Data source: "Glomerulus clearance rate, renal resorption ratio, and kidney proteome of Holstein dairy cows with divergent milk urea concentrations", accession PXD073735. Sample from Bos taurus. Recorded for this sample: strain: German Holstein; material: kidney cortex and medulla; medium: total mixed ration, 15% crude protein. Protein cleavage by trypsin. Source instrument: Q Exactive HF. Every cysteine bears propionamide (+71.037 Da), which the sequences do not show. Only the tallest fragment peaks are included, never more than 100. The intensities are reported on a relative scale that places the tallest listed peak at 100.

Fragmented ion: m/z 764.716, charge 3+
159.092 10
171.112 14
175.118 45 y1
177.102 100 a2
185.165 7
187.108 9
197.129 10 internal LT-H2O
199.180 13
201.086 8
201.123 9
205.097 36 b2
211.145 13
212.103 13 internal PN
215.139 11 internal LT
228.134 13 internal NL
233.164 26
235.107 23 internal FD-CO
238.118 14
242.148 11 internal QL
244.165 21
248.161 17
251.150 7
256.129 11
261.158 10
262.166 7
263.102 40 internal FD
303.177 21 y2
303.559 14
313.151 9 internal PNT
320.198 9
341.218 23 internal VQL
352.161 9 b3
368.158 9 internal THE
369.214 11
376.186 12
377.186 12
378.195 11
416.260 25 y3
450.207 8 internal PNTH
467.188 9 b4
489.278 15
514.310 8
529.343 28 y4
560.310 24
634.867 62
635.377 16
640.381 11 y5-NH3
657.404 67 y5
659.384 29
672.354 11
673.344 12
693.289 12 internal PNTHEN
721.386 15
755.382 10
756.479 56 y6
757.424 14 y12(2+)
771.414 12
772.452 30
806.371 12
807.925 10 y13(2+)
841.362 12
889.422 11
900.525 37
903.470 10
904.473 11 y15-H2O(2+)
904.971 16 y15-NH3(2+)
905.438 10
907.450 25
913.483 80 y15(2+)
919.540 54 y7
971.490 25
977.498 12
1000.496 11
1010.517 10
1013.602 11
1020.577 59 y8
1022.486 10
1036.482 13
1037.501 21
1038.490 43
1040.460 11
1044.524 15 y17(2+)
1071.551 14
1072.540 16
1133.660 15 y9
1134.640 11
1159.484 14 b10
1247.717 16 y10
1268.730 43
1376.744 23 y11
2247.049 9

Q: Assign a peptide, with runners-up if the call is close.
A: GFFDPNTHENLTYVQLLQR - 0.99
Probable second peptide in the scan: IFPSALQLVASGAVR (2+), giving 261.158 = b2; 489.278 = y5; 560.310 = y6; 659.384 = y7; 900.525 = y9; 1013.602 = y10; 1268.730 = y13